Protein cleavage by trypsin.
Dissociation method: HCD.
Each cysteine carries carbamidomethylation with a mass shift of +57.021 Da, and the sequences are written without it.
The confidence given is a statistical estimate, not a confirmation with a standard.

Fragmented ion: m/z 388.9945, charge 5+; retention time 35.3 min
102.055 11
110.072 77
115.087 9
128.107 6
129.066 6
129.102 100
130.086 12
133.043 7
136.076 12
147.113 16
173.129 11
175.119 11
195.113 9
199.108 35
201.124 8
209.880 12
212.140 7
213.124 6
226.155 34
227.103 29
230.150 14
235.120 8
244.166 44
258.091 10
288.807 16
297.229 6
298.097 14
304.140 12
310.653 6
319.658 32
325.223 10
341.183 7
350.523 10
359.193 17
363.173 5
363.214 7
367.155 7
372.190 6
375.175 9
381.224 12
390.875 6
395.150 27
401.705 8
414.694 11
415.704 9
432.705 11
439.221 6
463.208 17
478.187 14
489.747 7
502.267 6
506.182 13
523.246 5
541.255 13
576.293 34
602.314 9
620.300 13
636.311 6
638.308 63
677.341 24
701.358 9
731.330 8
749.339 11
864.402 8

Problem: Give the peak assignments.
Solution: imm E at 102.06, imm H at 110.07, y1-18 at 129.10, y1-17 at 130.09, imm C(cam) at 133.04, y1 at 147.11, b2-18 at 212.14, b2-17 at 213.12, y2-18 at 226.16, b2 at 230.15, y2 at 244.17, y7(3+) at 288.81, y5(2+) at 319.66, internal PKV at 325.22, b3-18 at 341.18, b3 at 359.19, y3-18 at 363.21, y6-18(2+) at 375.18, y3 at 381.22, internal PCH at 395.15, y7(2+) at 432.71, b4-17 at 439.22, b8(2+) at 489.75, y4-18 at 523.25, y4 at 541.26, internal PCHPK at 620.30, y5 at 638.31, y6-18 at 749.34, y7 at 864.40

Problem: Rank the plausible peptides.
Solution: TKEPCHPKVPEPCHPK
ID confidence: 99%